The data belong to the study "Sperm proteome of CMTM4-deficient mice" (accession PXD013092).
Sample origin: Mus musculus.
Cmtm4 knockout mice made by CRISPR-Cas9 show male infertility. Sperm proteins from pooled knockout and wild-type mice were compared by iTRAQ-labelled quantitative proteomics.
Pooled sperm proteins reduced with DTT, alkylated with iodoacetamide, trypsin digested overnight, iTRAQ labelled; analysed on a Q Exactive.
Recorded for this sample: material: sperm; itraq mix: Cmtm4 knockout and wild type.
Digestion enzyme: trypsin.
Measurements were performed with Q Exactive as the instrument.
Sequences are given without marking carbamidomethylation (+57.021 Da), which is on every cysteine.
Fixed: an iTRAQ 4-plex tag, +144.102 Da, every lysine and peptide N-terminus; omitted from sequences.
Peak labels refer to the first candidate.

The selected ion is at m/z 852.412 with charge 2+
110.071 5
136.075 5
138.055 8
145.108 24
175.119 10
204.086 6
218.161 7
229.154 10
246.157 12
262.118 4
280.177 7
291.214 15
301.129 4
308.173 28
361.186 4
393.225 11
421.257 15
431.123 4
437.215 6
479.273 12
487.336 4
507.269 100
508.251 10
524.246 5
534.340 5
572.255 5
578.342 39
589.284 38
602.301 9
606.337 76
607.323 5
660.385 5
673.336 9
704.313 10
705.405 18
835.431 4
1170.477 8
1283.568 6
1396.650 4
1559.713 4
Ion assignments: 175.12 is y1+, 589.28 is y4+, 704.31 is y5+, 1170.48 is y9+, 1283.57 is y10+, 1396.65 is y11+, 308.17 is b1+, 421.26 is b2+, 534.34 is b3+, 572.26 is y4-NH3+, 280.18 is a1+, 110.07 is imm. H, 136.08 is imm. Y, 145.11 is cleaved tag
Likeliest peptide: YLISTYDDHYNR (confidence 0.99)
Calculated monoisotopic mass: 1702.8073 Da | Matched intensity: 30% | Bond coverage: 6 of 11 | Protein: Cilia- and flagella-associated protein 107 (Cfap107, Q4KKZ1) | Organism: Mus musculus